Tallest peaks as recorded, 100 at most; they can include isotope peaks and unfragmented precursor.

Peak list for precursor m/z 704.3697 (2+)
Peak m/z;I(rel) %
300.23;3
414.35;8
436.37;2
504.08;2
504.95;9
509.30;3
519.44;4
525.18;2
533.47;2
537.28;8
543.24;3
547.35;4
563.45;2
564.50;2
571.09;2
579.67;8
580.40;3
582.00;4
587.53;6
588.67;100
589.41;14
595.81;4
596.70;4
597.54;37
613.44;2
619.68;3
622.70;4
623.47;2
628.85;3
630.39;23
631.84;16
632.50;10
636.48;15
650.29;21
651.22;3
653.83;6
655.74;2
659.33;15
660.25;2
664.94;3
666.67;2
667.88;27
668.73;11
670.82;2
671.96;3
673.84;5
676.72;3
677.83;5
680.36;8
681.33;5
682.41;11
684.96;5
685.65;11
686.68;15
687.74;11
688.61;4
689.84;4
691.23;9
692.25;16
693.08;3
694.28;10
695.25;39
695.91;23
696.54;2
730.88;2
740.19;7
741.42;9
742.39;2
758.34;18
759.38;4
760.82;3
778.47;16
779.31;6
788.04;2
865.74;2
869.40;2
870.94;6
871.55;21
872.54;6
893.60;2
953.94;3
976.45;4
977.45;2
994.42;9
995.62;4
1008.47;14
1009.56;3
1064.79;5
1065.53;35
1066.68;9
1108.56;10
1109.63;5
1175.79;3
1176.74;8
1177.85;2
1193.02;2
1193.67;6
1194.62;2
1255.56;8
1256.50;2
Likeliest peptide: TIQGHLQSENFK[Label:13C(6)] (99%)
Monoisotopic mass: 1406.7250 Da
Intensity explained: 42%
Backbone bonds with an ion: 10 of 11
Protein's organism: Mus musculus
Precursor neutral mass: 1406.725 Da
Stretches of unproven order: T1-I2
Peak identities: {"300.23": "y2+", "414.35": "y3+", "504.95": "y8++", "509.30": "a5+", "537.28": "b5+", "543.24": "y4+", "597.54": "y10++", "630.39": "y5+", "632.50": "b6-H2O+", "650.29": "b6+", "651.22": "b6+ M+1", "695.25": "p-H2O++", "741.42": "y6-NH3+", "742.39": "y6-NH3+ M+1", "758.34": "y6+", "759.38": "y6+ M+1", "778.47": "b7+", "779.31": "b7+ M+1", "871.55": "y7+", "872.54": "y7+ M+1", "976.45": "b9-H2O+", "994.42": "b9+", "995.62": "b9+ M+1", "1008.47": "y8+", "1009.56": "y8+ M+1", "1065.53": "y9+", "1066.68": "y9+ M+1", "1108.56": "b10+", "1109.63": "b10+ M+1", "1193.67": "y10+", "1194.62": "y10+ M+1", "1255.56": "b11+", "1256.50": "b11+ M+1"}

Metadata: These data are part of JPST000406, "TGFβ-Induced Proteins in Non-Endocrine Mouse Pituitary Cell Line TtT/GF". The sample was sourced from Mus musculus. Experimental condition: strain: TtT/GF; material: cultured cells; silac mix: vehicle (light) and TGFβ (heavy); fraction: fraction 14. Enzymatic digestion was performed using trypsin. The spectra were recorded on LTQ Orbitrap. Fragment tolerance: 0.5 m/z.